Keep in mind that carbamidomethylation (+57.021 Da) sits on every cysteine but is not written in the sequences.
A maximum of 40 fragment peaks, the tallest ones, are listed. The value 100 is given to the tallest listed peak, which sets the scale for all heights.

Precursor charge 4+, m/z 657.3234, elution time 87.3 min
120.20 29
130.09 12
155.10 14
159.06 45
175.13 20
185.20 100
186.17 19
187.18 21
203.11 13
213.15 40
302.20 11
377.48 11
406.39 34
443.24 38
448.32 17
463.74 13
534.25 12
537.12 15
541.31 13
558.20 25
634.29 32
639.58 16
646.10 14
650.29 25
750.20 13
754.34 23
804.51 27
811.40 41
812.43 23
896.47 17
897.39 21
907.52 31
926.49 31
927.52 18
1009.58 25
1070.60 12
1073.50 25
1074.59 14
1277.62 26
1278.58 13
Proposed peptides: {"IVSVDLHTDQIQGFFDGPVDHMR": "90%"}
Chemical formula: C116H176N32O36S
Error: -0.0 ppm
Share of listed intensity explained: 57%
Cleavages seen: 9 of 22
From protein: Ribose-phosphate pyrophosphokinase (prs, I7FK71)
Protein positions: 132-154
Taxon: Mycolicibacterium smegmatis
Order not shown by the fragments: I1-V2, S3-Q12, G13-F14, P18-V19, H21-M22
Annotation: 175.13 [y1], 443.24 [y3], 558.20 [y4], 754.34 [y6], 811.40 [y7], 406.39 [y7++], 926.49 [y8], 463.74 [y8++], 1073.50 [y9], 1277.62 [y11], 639.58 [y11++], 213.15 [b2], 541.31 [y4-NH3], 185.20 [a2], 120.20 [Imm-F], 812.43 [y7 isotope], 927.52 [y8 isotope], 1074.59 [y9 isotope], 1278.58 [y11 isotope]

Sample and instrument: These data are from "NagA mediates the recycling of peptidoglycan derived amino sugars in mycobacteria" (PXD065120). Material from Mycolicibacterium smegmatis was analysed. Experimental condition: material: whole cells; medium: Middlebrook 7H9; time: mid-exponential phase (OD600 0.8); genotype: wild type. The digest was prepared with trypsin. Run on Orbitrap Fusion. Expect fragment mass errors of up to 0.5 m/z.